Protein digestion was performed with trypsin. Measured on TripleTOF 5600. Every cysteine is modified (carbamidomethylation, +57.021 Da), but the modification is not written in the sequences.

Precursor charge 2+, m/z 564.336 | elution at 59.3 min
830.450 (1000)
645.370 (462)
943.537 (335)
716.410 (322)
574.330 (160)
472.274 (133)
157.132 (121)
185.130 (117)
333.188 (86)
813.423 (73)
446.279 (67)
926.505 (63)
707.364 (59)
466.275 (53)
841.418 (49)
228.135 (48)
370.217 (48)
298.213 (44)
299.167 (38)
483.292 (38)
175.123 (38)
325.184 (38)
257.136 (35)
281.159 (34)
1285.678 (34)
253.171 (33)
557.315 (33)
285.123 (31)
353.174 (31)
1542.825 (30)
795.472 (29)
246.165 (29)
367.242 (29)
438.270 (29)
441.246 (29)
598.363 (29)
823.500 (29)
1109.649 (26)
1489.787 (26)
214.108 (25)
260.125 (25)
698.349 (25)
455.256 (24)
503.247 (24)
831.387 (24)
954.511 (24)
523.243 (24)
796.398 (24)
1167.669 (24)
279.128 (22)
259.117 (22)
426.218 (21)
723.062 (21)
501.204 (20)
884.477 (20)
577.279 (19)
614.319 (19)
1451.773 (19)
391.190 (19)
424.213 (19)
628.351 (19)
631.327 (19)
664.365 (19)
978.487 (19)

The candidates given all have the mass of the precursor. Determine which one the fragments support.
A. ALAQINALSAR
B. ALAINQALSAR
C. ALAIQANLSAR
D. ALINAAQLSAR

Choice D (ALINAAQLSAR).

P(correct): 99%
Annotated peaks: 333.188 [y3]; 446.279 [y4]; 574.330 [y5]; 645.370 [y6]; 716.410 [y7]; 830.450 [y8]; 943.537 [y9]; 472.274 [y9(2+)]; 185.130 [b2]; 298.213 [b3]; 483.292 [b5]; 795.472 [b8]; 557.315 [y5-NH3]; 628.351 [y6-NH3]; 813.423 [y8-NH3]; 926.505 [y9-NH3]; 466.275 [b5-NH3]; 664.365 [b7-H2O]; 157.132 [a2]; 228.135 [int IN]